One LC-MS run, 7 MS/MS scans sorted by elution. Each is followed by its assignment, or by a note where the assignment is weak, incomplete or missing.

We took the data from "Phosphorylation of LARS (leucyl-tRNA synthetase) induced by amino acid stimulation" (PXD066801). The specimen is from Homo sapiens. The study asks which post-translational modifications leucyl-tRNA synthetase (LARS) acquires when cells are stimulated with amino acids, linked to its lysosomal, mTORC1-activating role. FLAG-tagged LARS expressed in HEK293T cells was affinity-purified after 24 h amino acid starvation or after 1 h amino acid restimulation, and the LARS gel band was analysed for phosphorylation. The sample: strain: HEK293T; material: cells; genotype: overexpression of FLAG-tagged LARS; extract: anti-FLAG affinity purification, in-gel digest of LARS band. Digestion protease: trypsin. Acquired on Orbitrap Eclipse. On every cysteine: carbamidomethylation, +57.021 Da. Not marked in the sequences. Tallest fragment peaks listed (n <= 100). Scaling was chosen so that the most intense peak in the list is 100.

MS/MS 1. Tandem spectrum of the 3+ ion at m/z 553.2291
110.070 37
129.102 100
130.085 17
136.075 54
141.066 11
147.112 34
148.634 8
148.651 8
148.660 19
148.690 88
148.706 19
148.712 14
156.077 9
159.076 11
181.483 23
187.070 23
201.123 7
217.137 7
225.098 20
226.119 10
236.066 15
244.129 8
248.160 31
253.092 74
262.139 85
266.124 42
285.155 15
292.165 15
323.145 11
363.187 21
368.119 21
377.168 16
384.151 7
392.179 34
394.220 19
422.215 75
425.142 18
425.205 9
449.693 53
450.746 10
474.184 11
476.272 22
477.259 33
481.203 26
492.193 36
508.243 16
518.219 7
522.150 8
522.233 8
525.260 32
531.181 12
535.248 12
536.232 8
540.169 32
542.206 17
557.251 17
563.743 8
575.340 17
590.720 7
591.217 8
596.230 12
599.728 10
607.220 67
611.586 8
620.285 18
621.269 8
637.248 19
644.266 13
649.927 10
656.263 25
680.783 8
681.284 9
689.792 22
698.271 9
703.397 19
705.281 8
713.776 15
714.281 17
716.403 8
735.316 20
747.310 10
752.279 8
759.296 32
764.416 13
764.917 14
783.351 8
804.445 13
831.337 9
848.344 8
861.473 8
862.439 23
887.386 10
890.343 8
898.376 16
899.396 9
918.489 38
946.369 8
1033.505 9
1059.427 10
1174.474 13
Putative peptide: unknown

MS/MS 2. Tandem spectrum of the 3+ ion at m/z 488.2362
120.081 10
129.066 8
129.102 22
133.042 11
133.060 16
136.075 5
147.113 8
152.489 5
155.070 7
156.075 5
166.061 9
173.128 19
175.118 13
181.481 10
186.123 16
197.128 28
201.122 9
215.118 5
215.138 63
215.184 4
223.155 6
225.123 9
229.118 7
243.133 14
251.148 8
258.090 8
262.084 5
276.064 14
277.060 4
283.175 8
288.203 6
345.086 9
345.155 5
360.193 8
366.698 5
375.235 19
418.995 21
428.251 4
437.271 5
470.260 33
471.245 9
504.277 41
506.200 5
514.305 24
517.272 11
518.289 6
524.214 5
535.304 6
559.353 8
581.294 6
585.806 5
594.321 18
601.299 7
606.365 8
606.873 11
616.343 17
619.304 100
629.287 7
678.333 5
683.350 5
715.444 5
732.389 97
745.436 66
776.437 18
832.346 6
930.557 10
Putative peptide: DCCPGKPLNVFR
How sure: near certain, 99%
Precursor mass error: +0.7 ppm; Organism: Homo sapiens; Cleavage: one end was not made by the enzyme
Assigned peaks:
- 120.081: imm F
- 133.042: imm C(cam)
- 175.118: y1
- 276.064: b2
- 437.271: y7^2
- 514.305: y9^2
- 535.304: y4
- 585.806: y10-NH3^2
- 594.321: y10^2
- 745.436: y6
- 930.557: y8

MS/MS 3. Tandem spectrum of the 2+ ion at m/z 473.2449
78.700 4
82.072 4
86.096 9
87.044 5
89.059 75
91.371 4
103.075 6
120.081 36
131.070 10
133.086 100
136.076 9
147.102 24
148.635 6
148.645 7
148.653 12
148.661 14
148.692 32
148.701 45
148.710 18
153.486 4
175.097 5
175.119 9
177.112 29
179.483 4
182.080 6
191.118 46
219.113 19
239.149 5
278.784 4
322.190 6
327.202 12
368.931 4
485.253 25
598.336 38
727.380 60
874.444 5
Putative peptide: AFEIYFR
How sure: near certain, 99%
Precursor mass error: -0.4 ppm; Cleavage: one end was not made by the enzyme
Assigned peaks:
- 86.096: imm L/I
- 120.081: imm F
- 136.076: imm Y
- 175.119: y1
- 191.118: a2
- 219.113: b2
- 322.190: y2
- 485.253: y3
- 598.336: y4
- 727.380: y5
- 874.444: y6

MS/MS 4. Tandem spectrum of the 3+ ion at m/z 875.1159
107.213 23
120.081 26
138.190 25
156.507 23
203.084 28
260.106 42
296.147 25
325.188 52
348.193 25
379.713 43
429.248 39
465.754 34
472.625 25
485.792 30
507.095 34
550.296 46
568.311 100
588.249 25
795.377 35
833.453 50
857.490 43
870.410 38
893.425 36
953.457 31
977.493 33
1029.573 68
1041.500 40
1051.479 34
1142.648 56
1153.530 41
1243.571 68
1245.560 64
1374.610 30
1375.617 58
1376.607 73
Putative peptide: TAPVQAPPAPVIVTETPEPAMTSGVY
How sure: toss-up, 60%
Assigned peaks:
- 325.188: int(PVQ)
- 550.296: b6-H2O
- 568.311: b6
- 833.453: b9
- 1029.573: b11
- 1051.479: y10
- 1142.648: b12

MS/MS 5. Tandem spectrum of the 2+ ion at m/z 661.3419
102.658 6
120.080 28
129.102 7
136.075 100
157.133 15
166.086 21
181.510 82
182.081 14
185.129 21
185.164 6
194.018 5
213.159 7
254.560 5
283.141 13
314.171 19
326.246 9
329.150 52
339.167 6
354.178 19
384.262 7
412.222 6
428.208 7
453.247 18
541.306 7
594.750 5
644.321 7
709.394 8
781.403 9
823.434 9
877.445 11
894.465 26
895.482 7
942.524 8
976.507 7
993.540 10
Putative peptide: AIELNPANAVYF
How sure: near certain, 99%
Precursor mass error: -1.6 ppm; Organism: Homo sapiens; Cleavage: one end was not made by the enzyme
Assigned peaks:
- 120.080: imm F
- 136.075: imm Y
- 157.133: a2
- 166.086: y1
- 185.129: b2
- 283.141: int(NPA)
- 314.171: b3
- 329.150: y2
- 354.178: int(PANA)
- 453.247: int(PANAV)
- 541.306: b5
- 709.394: b7
- 823.434: b8
- 877.445: b9-NH3
- 894.465: b9
- 976.507: b10-NH3
- 993.540: b10

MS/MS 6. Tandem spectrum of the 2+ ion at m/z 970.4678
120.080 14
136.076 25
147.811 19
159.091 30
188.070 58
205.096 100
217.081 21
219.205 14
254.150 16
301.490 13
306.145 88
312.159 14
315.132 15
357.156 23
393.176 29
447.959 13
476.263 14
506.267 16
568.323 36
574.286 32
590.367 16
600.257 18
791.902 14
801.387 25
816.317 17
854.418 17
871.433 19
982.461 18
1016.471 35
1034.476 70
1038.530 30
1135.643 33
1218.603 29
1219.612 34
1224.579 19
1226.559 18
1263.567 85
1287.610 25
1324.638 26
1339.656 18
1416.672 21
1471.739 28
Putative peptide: ILGQEGDASYLASEISTW
How sure: very likely, 90%
Precursor mass error: -0.0 ppm; Organism: Homo sapiens; Cleavage: one end was not made by the enzyme
Assigned peaks:
- 136.076: imm Y
- 159.091: imm W
- 205.096: y1
- 217.081: int(SE)
- 306.145: y2
- 315.132: int(GQE)
- 393.176: y3
- 506.267: y4
- 871.433: b9
- 1016.471: b10-H2O
- 1034.476: b10
- 1218.603: b12
- 1219.612: b12 isotope
- 1287.610: b13-H2O
- 1416.672: b14-H2O

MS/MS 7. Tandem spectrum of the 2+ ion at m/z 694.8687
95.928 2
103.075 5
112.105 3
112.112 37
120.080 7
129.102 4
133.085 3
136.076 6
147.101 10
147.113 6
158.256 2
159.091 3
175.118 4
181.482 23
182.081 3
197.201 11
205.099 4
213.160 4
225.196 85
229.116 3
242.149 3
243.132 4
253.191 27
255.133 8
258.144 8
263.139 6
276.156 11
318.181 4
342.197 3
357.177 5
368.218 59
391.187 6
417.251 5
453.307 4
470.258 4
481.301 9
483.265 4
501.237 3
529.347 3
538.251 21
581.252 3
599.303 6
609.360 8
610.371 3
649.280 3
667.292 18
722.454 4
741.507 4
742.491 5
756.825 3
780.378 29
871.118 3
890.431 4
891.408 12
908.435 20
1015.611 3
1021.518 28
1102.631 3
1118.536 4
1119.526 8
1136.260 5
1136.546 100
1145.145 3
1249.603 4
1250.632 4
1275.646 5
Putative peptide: [Delta:H(2)C(2)]-ILDLQLEFDEK
How sure: toss-up, 45%
Assigned peaks:
- 112.112: a1
- 120.080: imm F
- 129.102: y1-H2O
- 147.113: y1
- 225.196: a2
- 242.149: int(LQ)
- 243.132: int(LE)
- 253.191: b2
- 258.144: y2-H2O
- 276.156: y2
- 357.177: int(DLQ)
- 368.218: b3
- 391.187: y3
- 453.307: a4
- 470.258: int(LDLQ)
- 481.301: b4
- 538.251: y4
- 609.360: b5
- 649.280: y5-H2O
- 667.292: y5
- 780.378: y6
- 890.431: y7-H2O
- 891.408: y7-NH3
- 908.435: y7
- 1021.518: y8
- 1118.536: y9-H2O
- 1119.526: y9-NH3
- 1136.546: y9